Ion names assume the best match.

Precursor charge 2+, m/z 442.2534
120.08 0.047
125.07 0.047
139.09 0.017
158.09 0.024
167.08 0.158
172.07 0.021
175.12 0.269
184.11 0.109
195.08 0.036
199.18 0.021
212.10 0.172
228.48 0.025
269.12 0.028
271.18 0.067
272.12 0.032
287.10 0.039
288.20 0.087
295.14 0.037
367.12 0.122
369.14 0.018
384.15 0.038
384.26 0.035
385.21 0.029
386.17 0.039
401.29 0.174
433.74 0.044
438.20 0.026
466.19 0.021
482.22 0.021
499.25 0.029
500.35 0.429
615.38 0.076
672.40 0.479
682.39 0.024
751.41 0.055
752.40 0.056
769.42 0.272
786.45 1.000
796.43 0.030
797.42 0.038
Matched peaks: y1 +R 175.12 | y2 +I 288.20 | y3 +L 401.29 | y4 +V 500.35 | y5 +D 615.38 | y6 +G 672.40 | y7 +N 786.45 | b2 +PN 212.10 | b3 +G 269.12 | b4 +D 384.15 | y1-NH3 158.09 | y2-NH3 271.18 | y3-NH3 384.26 | y7-NH3 769.42 | b2-NH3 195.08 | b4-NH3 367.12 | b5-NH3 466.19 | a2 184.11 | p-NH3 2+ 433.74 | int. NG 172.07 | int. GDV 272.12 | int. NGD 287.10 | int. GDVL 385.21 | int. NGDV 386.17
Likeliest peptide: PNGDVLIR - 99%
Mods: none
Formula: C38H66N12O12
Explained intensity: 85%
Cleavages seen: 7 of 7
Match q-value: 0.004
Taxon: Homo sapiens
Observed mass: 882.492 Da
Cleavage: one end was not made by the enzyme

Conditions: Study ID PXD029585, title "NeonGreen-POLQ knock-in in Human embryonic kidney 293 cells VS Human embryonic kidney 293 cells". organism=Homo sapiens. Conditions of this sample: strain: HEK-293T; material: nuclear extract; extract: mNeonGreen-Trap immunoprecipitation. Protease for the digest: trypsin. Acquired on Orbitrap Exploris 480 with HCD.